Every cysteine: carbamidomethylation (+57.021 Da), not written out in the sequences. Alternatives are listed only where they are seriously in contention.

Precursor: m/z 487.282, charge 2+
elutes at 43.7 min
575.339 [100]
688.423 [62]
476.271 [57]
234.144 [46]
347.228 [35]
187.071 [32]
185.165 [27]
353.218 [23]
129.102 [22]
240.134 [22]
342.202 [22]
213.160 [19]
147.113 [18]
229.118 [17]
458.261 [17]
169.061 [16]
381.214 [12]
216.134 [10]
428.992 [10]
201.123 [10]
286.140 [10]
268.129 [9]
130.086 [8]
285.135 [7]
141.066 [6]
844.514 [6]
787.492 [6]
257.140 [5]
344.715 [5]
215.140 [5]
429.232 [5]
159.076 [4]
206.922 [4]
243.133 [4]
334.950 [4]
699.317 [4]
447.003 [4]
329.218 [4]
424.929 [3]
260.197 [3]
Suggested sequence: EGVIVELSK (prob. 0.50) or EGVIVEISK (prob. 0.50)
These differ only by I and L, which have the same mass.
Observed mass: 972.549 Da
What each peak is under the best match:
575.339  y5+
688.423  y6+
476.271  y4+
234.144  y2+
347.228  y3+
187.071  b2+
185.165  internal-VI-CO
129.102  y1-H2O+
342.202  internal-IVE
213.160  internal-VI
147.113  y1+
229.118  internal-VE
458.261  y4-H2O+
169.061  b2-H2O+
381.214  b4-H2O+
216.134  y2-H2O+
201.123  internal-LS
286.140  b3+
268.129  b3-H2O+
130.086  y1-NH3+
844.514  y8+
787.492  y7+
344.715  y6++
215.140  internal-EL-CO
429.232  internal-VELS
159.076  a2+
243.133  internal-EL
329.218  y3-H2O+

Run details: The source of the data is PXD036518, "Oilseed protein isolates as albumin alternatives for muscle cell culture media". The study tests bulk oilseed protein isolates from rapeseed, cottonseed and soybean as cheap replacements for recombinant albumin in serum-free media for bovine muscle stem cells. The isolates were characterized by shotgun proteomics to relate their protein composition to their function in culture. Experimental condition: organism: Glycine max; material: soybean protein isolate; extract: alkaline extraction, acid precipitation, soluble at pH 7.2, ultrafiltration 3 kDa. The protein sample was treated with trypsin for digestion. Setup: Orbitrap Exploris 480, HCD.